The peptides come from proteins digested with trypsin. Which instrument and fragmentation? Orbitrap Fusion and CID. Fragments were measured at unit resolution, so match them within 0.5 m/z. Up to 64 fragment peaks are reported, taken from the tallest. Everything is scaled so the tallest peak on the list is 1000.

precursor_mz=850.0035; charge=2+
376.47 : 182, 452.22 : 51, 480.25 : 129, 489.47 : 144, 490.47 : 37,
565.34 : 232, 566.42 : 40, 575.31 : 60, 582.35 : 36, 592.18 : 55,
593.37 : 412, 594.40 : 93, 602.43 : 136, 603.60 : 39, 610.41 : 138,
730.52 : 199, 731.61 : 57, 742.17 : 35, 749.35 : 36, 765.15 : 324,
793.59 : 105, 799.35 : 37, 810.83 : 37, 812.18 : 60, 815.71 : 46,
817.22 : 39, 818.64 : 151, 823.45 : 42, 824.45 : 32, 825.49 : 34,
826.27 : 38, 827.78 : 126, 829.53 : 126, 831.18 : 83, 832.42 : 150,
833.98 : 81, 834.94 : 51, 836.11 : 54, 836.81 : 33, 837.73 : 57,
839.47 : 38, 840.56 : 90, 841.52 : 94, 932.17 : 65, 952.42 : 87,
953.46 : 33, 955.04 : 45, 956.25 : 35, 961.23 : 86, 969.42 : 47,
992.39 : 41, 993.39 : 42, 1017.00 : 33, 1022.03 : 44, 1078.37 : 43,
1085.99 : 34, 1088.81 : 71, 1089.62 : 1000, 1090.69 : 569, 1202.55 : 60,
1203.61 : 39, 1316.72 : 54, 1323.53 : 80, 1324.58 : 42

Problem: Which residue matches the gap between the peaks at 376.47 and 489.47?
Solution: Delta = 113.00; match: leucine or isoleucine (L/I) (residue mass 113.08).

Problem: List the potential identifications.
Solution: IGPDNLPYVQILK[+229.1629] [99%]

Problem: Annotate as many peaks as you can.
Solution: 376.47 y1; 480.25 b5-NH3; 489.47 y2; 490.47 y2 M+1; 582.35 a6; 592.18 b6-H2O; 593.37 b6-NH3; 594.40 b6-NH3 M+1; 602.43 y3; 603.60 y3 M+1; 610.41 b6; 730.52 y4; 731.61 y4 M+1; 765.15 y11++; 793.59 y12++; 829.53 y5; 952.42 b9-NH3; 953.46 b9-NH3 M+1; 969.42 b9; 1089.62 y7; 1090.69 y7 M+1; 1316.72 y9

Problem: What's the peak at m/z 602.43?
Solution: That peak, m/z 602.43, is y3: the last 3 residues (ILK), charge 1+.

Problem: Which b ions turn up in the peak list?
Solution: b6 and b9.

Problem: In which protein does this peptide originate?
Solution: Fibroblast growth factor receptor 1 (Fgfr1, P16092), residues 300 to 312 (other genes whose proteins hold it: 2).